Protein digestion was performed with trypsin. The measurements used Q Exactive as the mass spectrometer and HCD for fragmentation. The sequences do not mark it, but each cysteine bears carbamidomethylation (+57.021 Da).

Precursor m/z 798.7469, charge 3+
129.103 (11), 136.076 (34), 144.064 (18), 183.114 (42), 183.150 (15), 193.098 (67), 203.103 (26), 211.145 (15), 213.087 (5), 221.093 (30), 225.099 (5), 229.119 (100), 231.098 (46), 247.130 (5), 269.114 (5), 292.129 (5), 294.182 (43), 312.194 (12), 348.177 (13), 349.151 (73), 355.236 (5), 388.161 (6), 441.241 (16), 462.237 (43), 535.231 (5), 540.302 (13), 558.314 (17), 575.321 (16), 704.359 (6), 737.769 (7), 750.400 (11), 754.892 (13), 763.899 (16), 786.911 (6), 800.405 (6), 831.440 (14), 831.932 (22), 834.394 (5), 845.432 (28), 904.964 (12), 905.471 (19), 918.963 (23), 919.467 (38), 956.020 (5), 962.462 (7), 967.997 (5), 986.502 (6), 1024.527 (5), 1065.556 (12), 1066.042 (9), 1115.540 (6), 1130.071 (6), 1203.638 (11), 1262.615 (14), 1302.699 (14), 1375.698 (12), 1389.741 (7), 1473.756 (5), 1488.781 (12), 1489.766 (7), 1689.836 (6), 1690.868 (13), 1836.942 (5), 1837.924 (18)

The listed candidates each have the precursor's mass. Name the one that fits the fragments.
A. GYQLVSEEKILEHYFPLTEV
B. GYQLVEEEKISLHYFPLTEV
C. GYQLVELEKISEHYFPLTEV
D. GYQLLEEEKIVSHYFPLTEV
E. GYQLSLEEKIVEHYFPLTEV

Candidate D, GYQLLEEEKIVSHYFPLTEV. Matched b and y ions per candidate: 13 for A, 12 for B, 12 for C, 18 for D and 12 for E.

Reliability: 99%
Fragment annotation:
229.12,y2-H2O
349.15,b3
193.10,a2
231.10,int TE
462.24,b4
294.18,int PLT-H2O
919.47,b15++ M+1
136.08,imm Y
221.09,b2
845.43,b14++
203.10,int TE-CO
918.96,b15++
558.31,y5
575.32,b5
763.90,b13++
183.15,int PL-CO
211.15,int PL
1302.70,b11
1690.87,y14
348.18,y3
540.30,y5-H2O
754.89,b13-H2O++
312.19,int PLT
1065.56,b18-H2O++
1203.64,b10
1066.04,b18-NH3++
1389.74,b12
962.46,b8
704.36,b6
388.16,int SHY
1689.84,b14
1130.07,b19-H2O++
247.13,y2
213.09,int TE-H2O
1836.94,b15
225.10,int SH
355.24,int QLL
535.23,int SHYF
292.13,int YQ